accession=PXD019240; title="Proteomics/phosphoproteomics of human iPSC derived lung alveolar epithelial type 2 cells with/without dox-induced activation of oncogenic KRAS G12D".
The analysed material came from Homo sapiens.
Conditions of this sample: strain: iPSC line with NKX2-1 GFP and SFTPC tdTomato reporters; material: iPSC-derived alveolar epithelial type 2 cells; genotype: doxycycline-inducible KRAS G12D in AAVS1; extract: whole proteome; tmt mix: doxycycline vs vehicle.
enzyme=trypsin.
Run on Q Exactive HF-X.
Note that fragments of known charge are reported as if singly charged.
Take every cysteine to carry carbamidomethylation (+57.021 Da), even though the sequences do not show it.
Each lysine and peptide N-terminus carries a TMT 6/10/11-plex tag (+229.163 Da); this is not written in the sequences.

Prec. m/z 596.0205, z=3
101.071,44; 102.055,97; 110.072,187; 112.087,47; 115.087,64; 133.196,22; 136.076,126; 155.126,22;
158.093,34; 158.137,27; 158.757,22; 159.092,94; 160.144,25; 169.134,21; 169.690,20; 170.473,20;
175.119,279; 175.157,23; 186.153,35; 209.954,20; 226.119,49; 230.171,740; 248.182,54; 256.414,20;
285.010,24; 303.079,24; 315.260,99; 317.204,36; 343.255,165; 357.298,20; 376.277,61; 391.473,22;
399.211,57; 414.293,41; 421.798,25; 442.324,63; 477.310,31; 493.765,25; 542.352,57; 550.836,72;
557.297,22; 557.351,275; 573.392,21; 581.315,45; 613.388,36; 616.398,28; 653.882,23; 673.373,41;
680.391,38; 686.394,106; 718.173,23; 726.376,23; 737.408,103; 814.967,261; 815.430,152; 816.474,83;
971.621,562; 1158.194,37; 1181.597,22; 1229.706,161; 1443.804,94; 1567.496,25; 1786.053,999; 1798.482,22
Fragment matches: 101.071 immonium Q | 102.055 immonium E | 112.087 immonium R-NH3 | 158.093 y(1)-NH3 | 175.119 y(1) | 230.171 tag ion | 315.260 a(1) | 343.255 b(1) | 442.324 b(2) | 477.310 y(6)-H2O++ | 550.836 y(7)++ | 557.351 b(3) | 616.398 y(3)-NH3 | 686.394 b(4) | 815.430 b(5) | 971.621 y(6) | 1229.706 y(8) | 1443.804 y(10) | 1786.053 parent
Top hit: LVDEEPQLTKR
Assignment confidence: very high
Next best: none found
Monoisotopic mass: 1785.0402 Da; Matched intensity: 66%; Bonds covered: 6 of 10; Source protein: ATP-binding cassette sub-family F member 2 (ABCF2, Q9UG63); Protein positions: 609-619; Protein's organism: Homo sapiens; Observed mass: 1785.040 Da